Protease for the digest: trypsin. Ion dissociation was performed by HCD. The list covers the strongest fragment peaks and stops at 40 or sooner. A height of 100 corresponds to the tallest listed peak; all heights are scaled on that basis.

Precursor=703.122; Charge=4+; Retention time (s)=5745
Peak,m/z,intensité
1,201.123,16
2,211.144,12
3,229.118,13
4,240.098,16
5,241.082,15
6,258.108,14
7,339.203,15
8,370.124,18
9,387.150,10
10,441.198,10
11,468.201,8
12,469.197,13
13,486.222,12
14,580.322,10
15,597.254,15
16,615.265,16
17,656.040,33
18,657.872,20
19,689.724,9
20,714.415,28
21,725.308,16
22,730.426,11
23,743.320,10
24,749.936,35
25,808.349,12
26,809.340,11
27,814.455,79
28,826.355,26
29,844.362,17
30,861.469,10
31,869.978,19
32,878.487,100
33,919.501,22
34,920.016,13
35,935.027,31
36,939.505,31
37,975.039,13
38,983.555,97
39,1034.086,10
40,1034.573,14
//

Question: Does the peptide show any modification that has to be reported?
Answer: No.

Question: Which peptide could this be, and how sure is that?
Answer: QEEVEQTPLQEALNQLMRQLQRK
Probability correct: 0.99

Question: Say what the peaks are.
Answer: y10++ = 657.87, y11++ = 714.42, y12++ = 749.94, y13++ = 814.46, y14++ = 878.49, y15++ = 935.03, y16++ = 983.56, y16+++ = 656.04, y17++ = 1034.09, y17+++ = 689.72, b2 = 258.11, b3 = 387.15, b4 = 486.22, b5 = 615.27, b6 = 743.32, b7 = 844.36, y14-NH3++ = 869.98, y16-NH3++ = 975.04, b2-H2O = 240.10, b2-NH3 = 241.08, b3-NH3 = 370.12, b4-NH3 = 469.20, b5-H2O = 597.25, b6-H2O = 725.31, b7-H2O = 826.36, int(EV-CO) = 201.12, int(PL) = 211.14, int(EV) = 229.12, int(PLQ) = 339.20